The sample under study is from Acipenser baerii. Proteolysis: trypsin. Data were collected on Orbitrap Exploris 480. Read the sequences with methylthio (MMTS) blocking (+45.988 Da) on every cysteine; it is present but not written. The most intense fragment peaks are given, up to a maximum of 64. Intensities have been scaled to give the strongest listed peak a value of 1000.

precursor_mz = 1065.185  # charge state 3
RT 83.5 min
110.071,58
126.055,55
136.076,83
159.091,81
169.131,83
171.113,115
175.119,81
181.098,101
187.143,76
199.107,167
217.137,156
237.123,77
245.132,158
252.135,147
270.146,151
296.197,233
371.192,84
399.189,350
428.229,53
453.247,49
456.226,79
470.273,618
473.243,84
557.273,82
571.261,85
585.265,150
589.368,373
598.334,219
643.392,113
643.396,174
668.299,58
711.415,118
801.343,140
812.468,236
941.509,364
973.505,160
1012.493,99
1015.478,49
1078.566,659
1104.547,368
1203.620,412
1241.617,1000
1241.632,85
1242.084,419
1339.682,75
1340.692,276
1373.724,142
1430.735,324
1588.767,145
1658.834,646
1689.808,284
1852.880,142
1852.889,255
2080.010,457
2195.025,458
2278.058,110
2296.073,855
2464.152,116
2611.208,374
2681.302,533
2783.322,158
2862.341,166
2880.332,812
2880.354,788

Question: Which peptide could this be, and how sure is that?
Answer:
#1 LTVPTAEWTDGGIYTCVVYHETIQPPTR: firm, 99%

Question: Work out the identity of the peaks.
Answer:
ion	m/z
Imm-H	110.071
Imm-Y	136.076
Imm-W	159.091
int(GI)	171.113
y1	175.119
int(PT-H2O)	181.098
a2	187.143
int(PT)	199.107
int(PTA-H2O)	252.135
int(PTA)	270.146
b3-H2O	296.197
int(PTAE)	399.189
y4-NH3	453.247
y4	470.273
int(PTAEW)	585.265
y5	598.334
y6	711.415
y7	812.468
y8	941.509
y9	1078.566
y10	1241.632
b22^2	1242.084
y11	1340.692
y13	1588.767
y14	1689.808
y15	1852.880
y18	2080.010
y19	2195.025
y20-H2O	2278.058
y20	2296.073
y21-H2O	2464.152
y22	2611.208
y24	2783.322
y25-H2O	2862.341
y25	2880.332

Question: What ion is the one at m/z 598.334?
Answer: Peak m/z 598.334 -> y5: the last 5 residues (QPPTR), charge 1+.

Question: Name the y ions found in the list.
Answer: y1, y4, y5, y6, y7, y8, y9, y10, y11, y13, y14, y15, y18, y19, y20, y22, y24 and y25.

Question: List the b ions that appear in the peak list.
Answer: b22.

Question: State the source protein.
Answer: Ig mu chain C region (EOD39_18403, A0A444V141, Acipenser ruthenus), residues 188 to 215.